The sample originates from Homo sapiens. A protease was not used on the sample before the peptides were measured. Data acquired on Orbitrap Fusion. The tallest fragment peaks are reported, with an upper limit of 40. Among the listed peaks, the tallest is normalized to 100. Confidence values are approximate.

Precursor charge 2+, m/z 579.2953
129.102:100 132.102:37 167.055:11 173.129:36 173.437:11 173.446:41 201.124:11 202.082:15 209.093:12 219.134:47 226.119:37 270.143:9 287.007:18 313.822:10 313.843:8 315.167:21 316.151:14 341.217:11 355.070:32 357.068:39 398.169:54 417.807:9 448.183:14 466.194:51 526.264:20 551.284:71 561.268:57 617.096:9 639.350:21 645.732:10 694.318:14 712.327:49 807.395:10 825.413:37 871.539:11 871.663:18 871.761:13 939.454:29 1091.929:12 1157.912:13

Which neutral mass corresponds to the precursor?
1156.576 Da, calculated as (m/z − 1.00728) × 2.

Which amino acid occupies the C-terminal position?
Leucine or isoleucine (L/I)

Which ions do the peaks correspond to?
y1+ +I 132.102
y2+ +S 219.134
b3+ +GEK 315.167
b5+ +PN 526.264
b7+ +GE 712.327
b8+ +I 825.413
b9+ +N 939.454
y2-H2O+ 201.124
y3-NH3+ 316.151
b7-H2O+ 694.318
b8-H2O+ 807.395
internal PNGE 398.169

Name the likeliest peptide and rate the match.
GEKPNGEINSI (confidence 99%)